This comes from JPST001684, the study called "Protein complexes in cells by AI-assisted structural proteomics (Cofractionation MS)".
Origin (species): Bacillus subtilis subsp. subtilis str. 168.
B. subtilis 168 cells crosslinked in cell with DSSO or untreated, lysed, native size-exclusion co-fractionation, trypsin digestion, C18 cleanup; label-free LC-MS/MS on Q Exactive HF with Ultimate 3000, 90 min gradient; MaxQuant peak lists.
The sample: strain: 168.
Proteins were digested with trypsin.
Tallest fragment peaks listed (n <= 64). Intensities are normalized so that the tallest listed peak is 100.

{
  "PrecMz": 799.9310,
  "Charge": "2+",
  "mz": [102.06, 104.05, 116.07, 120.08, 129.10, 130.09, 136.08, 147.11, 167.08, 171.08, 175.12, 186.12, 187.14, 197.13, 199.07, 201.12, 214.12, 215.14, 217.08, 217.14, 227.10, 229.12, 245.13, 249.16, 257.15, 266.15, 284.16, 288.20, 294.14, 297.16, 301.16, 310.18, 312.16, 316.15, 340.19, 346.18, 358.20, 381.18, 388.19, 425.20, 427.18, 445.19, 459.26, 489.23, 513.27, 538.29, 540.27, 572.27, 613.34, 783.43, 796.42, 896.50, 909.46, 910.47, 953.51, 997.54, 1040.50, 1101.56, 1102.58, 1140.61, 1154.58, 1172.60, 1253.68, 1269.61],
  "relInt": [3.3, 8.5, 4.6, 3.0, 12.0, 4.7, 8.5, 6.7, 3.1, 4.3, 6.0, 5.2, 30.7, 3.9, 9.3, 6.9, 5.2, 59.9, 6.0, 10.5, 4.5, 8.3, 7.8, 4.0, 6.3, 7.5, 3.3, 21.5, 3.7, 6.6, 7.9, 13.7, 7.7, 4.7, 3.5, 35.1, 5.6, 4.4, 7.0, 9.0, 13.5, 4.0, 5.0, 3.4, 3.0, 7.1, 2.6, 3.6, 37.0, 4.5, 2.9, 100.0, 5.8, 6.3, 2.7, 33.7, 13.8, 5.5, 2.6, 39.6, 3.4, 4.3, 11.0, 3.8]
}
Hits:
1. TLMIE[Methyl]TPSVPGNLGR (confidence 0.90)
Elemental formula: C69H119N19O22S | Precursor error: -1.5 ppm | Explained intensity: 61% | Backbone bonds with an ion: 8 of 14 | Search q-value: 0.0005 | Protein's organism: Bacillus subtilis | Precursor neutral mass: 1597.847 Da | Residues whose order the peaks leave open: T1-L2, P7-V9, P10-G11, N12-G14
Labelled peaks:
immonium M 104.05
y1+ 175.12
a2+ 187.14
b2-H2O+ 197.13
b2+ 215.14
internal-LM-CO 217.14
internal-LM 245.13
internal-IE[Methyl] 257.15
internal-PSV-H2O 266.15
internal-PSV 284.16
internal-IE[Methyl]T-H2O 340.19
b3+ 346.18
internal-IE[Methyl]T 358.20
internal-MIE[Methyl] 388.19
b4+ 459.26
internal-MIE[Methyl]T 489.23
y6+ 613.34
y9+ 896.50
y10+ 997.54
b11+ 1140.61
y12+ 1253.68